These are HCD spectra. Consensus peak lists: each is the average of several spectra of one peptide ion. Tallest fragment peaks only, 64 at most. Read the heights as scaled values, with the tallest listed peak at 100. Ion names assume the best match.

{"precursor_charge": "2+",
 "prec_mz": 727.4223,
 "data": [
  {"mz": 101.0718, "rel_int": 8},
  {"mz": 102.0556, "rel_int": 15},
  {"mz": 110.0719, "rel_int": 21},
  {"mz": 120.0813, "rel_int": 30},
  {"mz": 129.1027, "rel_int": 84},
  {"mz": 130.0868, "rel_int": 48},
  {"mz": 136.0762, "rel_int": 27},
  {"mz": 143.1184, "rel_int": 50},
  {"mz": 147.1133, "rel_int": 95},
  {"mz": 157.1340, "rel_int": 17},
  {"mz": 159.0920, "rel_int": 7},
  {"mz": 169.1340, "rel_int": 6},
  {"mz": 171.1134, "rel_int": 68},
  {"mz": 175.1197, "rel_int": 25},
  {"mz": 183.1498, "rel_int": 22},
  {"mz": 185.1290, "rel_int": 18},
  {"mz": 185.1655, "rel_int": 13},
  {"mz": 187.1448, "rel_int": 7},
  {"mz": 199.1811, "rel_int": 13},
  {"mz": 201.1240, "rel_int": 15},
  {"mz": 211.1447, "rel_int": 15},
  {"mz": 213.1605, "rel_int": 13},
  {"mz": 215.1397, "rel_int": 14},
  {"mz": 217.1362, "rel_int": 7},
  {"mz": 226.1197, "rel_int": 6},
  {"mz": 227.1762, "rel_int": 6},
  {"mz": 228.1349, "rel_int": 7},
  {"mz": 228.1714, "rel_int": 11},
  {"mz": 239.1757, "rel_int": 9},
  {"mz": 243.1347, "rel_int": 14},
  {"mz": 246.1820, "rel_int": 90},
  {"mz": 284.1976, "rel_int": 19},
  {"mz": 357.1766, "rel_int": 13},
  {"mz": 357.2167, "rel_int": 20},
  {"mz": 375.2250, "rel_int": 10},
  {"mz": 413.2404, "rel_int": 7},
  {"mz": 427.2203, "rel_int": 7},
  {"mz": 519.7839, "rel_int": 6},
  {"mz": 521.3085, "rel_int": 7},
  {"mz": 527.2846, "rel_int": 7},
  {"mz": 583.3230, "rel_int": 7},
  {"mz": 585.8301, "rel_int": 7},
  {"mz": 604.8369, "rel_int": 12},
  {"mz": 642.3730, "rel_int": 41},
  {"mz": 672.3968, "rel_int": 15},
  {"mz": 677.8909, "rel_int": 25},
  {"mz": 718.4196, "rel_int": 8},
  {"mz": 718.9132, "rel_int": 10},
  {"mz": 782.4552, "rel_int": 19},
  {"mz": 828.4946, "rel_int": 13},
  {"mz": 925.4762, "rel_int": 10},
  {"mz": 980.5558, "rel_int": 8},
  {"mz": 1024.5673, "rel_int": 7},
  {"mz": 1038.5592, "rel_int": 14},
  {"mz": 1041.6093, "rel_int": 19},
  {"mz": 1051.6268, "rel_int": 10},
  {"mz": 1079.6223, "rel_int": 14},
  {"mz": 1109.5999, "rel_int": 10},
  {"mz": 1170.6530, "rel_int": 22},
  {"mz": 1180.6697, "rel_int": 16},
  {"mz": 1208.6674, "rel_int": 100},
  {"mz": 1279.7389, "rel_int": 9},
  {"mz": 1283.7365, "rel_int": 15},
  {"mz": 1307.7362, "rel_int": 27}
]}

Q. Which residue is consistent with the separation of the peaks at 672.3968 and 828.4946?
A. Gap: 156.0978 | Match: arginine (R) | Residue mass: 156.1011

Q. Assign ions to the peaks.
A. y1 +K 147.1133; y2 +V 246.1820; y3 +E 375.2250; y6 +PTV 672.3968; y7 +R 828.4946; y9 +NV 1041.6093; y9(2+) 521.3085; y10 +E 1170.6530; y10(2+) 585.8301; y11 +L 1283.7365; y11(2+) 642.3730; y12(2+) +A 677.8909; b2 +VA 171.1134; b3 +L 284.1976; b4 +E 413.2404; b5 +N 527.2846; b7 +VR 782.4552; b9 +PT 980.5558; b10 +V 1079.6223; b11 +E 1208.6674; b11(2+) 604.8369; b12 +V 1307.7362; y1-18 129.1027; y1-17 130.0868; y2-18 228.1714; y3-18 357.2167; a2 143.1184; a10 1051.6268; a11 1180.6697; a12 1279.7389; precursor-18(2+) 718.4196; precursor-17(2+) 718.9132; internal AL-28 157.1340; internal AL 185.1290; internal TV 201.1240; internal LE-28 215.1397; internal LE 243.1347; internal LEN 357.1766; internal PTVE 427.2203; immonium E 102.0556

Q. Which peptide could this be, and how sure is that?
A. VALENVRPTVEVK, probability 99%

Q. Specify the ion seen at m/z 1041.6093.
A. The signal at m/z 1041.6093 corresponds to y9, namely the last 9 residues (NVRPTVEVK), charge 1+.